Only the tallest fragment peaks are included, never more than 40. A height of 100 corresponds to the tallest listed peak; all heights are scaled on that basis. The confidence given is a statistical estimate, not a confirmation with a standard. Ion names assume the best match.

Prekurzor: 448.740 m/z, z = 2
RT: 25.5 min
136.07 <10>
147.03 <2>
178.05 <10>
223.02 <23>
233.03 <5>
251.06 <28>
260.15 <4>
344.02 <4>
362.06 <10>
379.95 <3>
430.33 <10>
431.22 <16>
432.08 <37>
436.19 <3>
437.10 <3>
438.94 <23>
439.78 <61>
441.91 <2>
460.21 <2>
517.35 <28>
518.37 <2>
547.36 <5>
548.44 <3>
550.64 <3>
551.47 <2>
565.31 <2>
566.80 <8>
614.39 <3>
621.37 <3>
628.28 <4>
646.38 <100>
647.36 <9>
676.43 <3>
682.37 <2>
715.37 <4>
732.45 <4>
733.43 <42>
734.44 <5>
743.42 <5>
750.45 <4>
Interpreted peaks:
- y6, 646.38
- p-H2O^2+, 439.78
- y7, 733.43
- y5, 517.35
- b2, 251.06
- a2, 223.02
- b3-H2O, 362.06
- y6 iso1, 647.36
- y7 iso1, 734.44
- b2-H2O, 233.03
- b7, 750.45
- y6-H2O, 628.28
- y7-H2O, 715.37
- b7-H2O, 732.45
- y2, 260.15
- y5 iso1, 518.37
- y1, 147.03
Peptide matches:
1. YSEGSLIK (confidence 99%)
Chemical formula: C40H65N9O14 | Bonds covered: 5 of 7 | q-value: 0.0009 | Stretches of unproven order: G4-L6

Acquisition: The sample: run type: fraction series; organism: Methanosaeta and Candidatus Velamenicoccus archaeovorus (enrichment culture); material: cells; medium: methanogenic medium with limonene as carbon source; extract: 10 000 S pellet (10kS cells); fraction: gel slice 01. The proteins were cleaved with trypsin. Data were collected with CID fragmentation on LTQ Orbitrap Velos. Low-resolution MS/MS; allow 0.5 m/z on fragment masses.